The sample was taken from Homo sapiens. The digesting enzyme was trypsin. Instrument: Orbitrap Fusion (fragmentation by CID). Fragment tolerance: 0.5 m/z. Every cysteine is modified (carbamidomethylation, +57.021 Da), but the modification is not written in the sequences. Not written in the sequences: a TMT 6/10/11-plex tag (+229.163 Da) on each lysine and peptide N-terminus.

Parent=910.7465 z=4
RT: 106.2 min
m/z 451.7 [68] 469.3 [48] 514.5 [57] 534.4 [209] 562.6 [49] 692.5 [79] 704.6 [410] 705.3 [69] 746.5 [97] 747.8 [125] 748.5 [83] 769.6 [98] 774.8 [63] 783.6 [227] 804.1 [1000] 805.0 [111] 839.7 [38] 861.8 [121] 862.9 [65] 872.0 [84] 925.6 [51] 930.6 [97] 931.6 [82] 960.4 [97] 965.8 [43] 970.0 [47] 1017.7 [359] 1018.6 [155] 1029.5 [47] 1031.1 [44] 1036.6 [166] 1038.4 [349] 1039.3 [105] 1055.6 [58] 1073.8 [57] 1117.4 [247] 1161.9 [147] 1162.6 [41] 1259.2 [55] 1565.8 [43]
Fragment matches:
534.4 y3
746.5 y5
1055.6 y8
804.1 y13^2+
861.8 y14^2+
925.6 y15^2+
1038.4 y17^2+
692.5 y17^3+
1073.8 y18^2+
1117.4 y19^2+
1259.2 y22^2+
839.7 y22^3+
872.0 y23^3+
930.6 b7
514.5 b8^2+
704.6 b12^2+
747.8 b13^2+
1565.8 b14
960.4 b17^2+
1017.7 b18^2+
965.8 b26^3+
1036.6 b28^3+
783.6 b14^2+ or y20^3+
Call: TARPFGAPPPADSAPQQN[Deamidated]GQPLRPLVPDASK
Probability correct: 90%
Formula: C156[13C]8H261N43[15N]2O48; Calculated mass: 3638.9575 Da; Mass error: -0.2 ppm; Intensity explained: 75%; Cleavages seen: 12 of 30; Organism: Homo sapiens; Order not fixed by the main ion series: T1-A7, P10-D12, P15-Q16, G19-R23, P24-V26, P27-D28, A29-K31